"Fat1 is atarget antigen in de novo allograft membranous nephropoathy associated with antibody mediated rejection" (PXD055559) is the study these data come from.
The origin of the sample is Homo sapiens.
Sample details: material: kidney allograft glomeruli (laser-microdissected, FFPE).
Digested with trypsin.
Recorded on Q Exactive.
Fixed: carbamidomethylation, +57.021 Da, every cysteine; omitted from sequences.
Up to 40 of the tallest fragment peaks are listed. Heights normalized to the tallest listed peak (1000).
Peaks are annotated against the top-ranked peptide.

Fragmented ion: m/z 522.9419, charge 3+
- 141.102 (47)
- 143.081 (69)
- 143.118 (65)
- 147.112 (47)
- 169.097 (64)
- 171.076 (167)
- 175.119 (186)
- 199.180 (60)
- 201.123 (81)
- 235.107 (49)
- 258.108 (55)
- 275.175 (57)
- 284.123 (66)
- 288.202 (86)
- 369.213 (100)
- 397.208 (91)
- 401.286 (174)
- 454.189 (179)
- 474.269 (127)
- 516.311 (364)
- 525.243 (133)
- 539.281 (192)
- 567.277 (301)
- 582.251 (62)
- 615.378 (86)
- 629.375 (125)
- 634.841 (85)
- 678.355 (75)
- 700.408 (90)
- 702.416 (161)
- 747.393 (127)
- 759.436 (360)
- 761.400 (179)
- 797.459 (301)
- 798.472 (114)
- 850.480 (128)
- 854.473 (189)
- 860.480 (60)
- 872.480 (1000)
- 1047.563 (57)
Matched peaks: 175.119 (y1), 288.202 (y2), 401.286 (y3), 516.311 (y4), 615.378 (y5), 702.416 (y6), 759.436 (y7), 872.480 (y8), 634.841 (y12²⁺), 582.251 (b7), 854.473 (y8-H2O), 143.081 (internal P[Oxidation]G-CO), 171.076 (internal P[Oxidation]G), 258.108 (internal P[Oxidation]GS), 284.123 (internal P[Oxidation]GP[Oxidation]), 397.208 (internal P[Oxidation]P[Oxidation]GL), 454.189 (internal P[Oxidation]GP[Oxidation]P[Oxidation]G), 567.277 (internal P[Oxidation]GP[Oxidation]P[Oxidation]GL)
Best match: GAP[Oxidation]GP[Oxidation]P[Oxidation]GLP[Oxidation]GSVDLLR, 0.70; else something else, 0.30